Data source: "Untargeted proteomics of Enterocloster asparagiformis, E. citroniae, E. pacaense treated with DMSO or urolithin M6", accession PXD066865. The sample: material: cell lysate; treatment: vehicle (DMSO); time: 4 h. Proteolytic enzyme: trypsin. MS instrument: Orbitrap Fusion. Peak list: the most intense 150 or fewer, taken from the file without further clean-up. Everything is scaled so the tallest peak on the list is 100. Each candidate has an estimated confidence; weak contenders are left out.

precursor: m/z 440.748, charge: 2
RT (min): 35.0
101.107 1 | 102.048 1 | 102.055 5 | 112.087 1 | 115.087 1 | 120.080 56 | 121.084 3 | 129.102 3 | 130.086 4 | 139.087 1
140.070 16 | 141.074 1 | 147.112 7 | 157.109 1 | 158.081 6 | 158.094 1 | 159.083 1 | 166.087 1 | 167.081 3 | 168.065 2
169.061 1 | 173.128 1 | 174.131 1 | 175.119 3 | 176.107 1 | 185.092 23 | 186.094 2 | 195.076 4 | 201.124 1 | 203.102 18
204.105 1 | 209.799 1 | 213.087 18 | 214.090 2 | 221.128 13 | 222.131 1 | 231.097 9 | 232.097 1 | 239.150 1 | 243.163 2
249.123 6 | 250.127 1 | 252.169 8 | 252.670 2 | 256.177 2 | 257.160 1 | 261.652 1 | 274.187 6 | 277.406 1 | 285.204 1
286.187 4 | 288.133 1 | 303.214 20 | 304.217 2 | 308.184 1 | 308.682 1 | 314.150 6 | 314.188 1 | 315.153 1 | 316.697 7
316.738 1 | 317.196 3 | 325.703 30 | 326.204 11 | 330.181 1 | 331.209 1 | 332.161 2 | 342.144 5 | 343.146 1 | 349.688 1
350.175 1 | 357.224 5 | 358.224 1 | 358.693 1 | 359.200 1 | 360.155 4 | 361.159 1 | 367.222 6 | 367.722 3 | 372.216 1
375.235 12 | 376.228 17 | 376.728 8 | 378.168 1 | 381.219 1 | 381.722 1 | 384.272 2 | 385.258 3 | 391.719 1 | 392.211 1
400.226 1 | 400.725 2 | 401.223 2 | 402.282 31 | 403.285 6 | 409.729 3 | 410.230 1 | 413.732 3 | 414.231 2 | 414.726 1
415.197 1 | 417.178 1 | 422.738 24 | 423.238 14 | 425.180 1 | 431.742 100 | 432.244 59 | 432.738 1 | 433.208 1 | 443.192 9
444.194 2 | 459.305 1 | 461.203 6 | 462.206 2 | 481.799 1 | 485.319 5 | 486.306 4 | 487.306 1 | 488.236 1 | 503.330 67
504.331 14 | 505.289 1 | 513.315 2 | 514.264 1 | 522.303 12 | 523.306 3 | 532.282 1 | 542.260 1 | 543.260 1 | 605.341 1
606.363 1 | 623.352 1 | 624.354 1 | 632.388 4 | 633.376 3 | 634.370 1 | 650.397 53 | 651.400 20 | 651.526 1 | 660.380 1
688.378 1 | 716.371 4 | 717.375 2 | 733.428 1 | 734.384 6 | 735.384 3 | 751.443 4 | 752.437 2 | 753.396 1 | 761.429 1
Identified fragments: 147.112 y1, 303.214 y2, 402.282 y3, 503.330 y4, 252.169 y4^2, 650.397 y5, 325.703 y5^2, 751.443 y6, 376.228 y6^2, 231.097 b2, 378.168 b3, 734.384 b6, 129.102 y1-18, 130.086 y1-17, 285.204 y2-18, 286.187 y2-17, 384.272 y3-18, 385.258 y3-17, 485.319 y4-18, 486.306 y4-17, 243.163 y4-18^2, 632.388 y5-18, 633.376 y5-17, 316.697 y5-18^2, 733.428 y6-18, 367.222 y6-18^2, 213.087 b2-18, 360.155 b3-18, 461.203 b4-18, 716.371 b6-18, 358.693 b6-18^2, 102.055 a1, 203.102 a2, 431.742 precursor-18^2, 173.128 internal TV-28, 201.124 internal TV, 221.128 internal TF-28, 249.123 internal TF, 256.177 internal VR, 357.224 internal TVR, 101.107 imm K, 112.087 imm R-17, 120.080 imm F, 121.084 imm F 13C, 204.105 a2 13C, 214.090 b2-18 13C, 222.131 internal TF-28 13C, 250.127 internal TF 13C, 252.670 y4^2 13C, 304.217 y2 13C, 317.196 y5-18^2 13C, 326.204 y5^2 13C, 358.224 internal TVR 13C, 361.159 b3-18 13C, 367.722 y6-18^2 13C, 376.728 y6^2 13C, 403.285 y3 13C, 432.244 precursor-18^2 13C, 462.206 b4-18 13C, 487.306 y4-17 13C, 504.331 y4 13C, 651.400 y5 13C, 717.375 b6-18 13C, 735.384 b6 13C
Potential peptides:
#1 ETFTVRK [almost certain, 99%]
Explained intensity: 77%; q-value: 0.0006; Observed mass: 879.481 Da; Residues whose order the peaks leave open: none